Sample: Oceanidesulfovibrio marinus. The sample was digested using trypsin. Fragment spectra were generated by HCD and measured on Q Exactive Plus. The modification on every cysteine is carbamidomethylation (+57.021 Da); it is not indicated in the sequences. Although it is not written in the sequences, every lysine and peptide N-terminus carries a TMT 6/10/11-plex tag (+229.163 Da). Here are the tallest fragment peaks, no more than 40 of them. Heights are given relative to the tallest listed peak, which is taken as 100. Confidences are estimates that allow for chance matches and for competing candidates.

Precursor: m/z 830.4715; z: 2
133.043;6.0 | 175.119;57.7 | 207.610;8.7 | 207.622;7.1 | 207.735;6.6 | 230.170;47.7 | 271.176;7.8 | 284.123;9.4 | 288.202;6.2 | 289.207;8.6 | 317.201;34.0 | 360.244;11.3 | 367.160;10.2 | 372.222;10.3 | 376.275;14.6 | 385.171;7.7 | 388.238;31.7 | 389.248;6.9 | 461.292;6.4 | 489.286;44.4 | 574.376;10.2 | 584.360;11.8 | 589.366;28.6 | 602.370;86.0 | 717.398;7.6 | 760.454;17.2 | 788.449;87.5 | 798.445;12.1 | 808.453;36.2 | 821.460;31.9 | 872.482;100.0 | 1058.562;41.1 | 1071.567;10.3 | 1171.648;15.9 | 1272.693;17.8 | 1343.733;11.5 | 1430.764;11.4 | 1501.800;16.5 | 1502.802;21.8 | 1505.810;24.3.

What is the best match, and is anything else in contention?
1) SATLWPGETVTLR (firm)

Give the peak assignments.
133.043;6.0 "unassigned" | 175.119;57.7 "y1" | 207.610;8.7 "unassigned" | 207.622;7.1 "unassigned" | 207.735;6.6 "unassigned" | 230.170;47.7 "whole tag" | 271.176;7.8 "y2-NH3" | 284.123;9.4 "int. PGE" | 288.202;6.2 "y2" | 289.207;8.6 "a1" | 317.201;34.0 "b1" | 360.244;11.3 "a2" | 367.160;10.2 "unassigned" | 372.222;10.3 "y3-NH3" | 376.275;14.6 "unassigned" | 385.171;7.7 "int. PGET" | 388.238;31.7 "b2" | 389.248;6.9 "y3" | 461.292;6.4 "a3" | 489.286;44.4 "b3" | 574.376;10.2 "a4" | 584.360;11.8 "b4-H2O" | 589.366;28.6 "y5" | 602.370;86.0 "b4" | 717.398;7.6 "unassigned" | 760.454;17.2 "a5" | 788.449;87.5 "b5" | 798.445;12.1 "unassigned" | 808.453;36.2 "unassigned" | 821.460;31.9 "precursor-H2O++" | 872.482;100.0 "y8" | 1058.562;41.1 "y9" | 1071.567;10.3 "b8" | 1171.648;15.9 "y10" | 1272.693;17.8 "y11" | 1343.733;11.5 "y12" | 1430.764;11.4 "unassigned" | 1501.800;16.5 "unassigned" | 1502.802;21.8 "unassigned" | 1505.810;24.3 "unassigned".

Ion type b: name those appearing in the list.
b1, b2, b3, b4, b5 and b8.

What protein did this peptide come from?
Uncharacterized protein (DQK91_09215, A0A6P1ZGH5), residues 172 to 184 (not unique: other genes encoding it, 1).